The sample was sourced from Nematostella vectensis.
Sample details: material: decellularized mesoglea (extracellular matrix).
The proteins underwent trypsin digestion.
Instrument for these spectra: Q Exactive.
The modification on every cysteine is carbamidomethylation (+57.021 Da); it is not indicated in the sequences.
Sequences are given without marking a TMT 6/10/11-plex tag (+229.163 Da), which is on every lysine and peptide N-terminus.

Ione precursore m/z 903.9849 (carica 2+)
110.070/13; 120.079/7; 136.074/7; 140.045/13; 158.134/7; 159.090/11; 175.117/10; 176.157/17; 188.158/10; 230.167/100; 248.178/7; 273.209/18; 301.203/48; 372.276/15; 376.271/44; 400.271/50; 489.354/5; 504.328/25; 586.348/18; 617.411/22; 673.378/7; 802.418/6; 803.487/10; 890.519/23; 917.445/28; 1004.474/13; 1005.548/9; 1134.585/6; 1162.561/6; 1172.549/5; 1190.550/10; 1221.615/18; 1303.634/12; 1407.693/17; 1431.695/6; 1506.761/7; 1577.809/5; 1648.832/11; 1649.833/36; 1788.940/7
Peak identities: 230.167: cleaved tag, 400.271: b2+, 301.203: b1+, 376.271: y1+, 917.445: b6+, 504.328: y2+, 890.519: y5+, 617.411: y3+, 273.209: a1+, 586.348: b3+, 1221.615: y8+, 1407.693: y9+, 372.276: a2+, 1004.474: b7+, 1303.634: b9+, 159.090: W immonium, 803.487: y4+, 1190.550: b8+, 1005.548: y6+, 673.378: b4+, 1506.761: y10+, 802.418: b5+, 1134.585: y7+, 1431.695: b10+, 1162.561: a8+, 1172.549: b8-H2O+
Best hit: AVWSEDSWLQK (confident)
Molecular formula: C78[13C]8H129N17[15N]2O23
Calculated mass: 1805.9718 Da
Error: -9.1 ppm
Bonds covered: 10 of 10
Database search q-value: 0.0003
Source protein: Peptidyl-prolyl cis-trans isomerase E (NEMVEDRAFT_v1g168774, A7SBW4)
Organism: Nematostella vectensis
Order taken from the database: none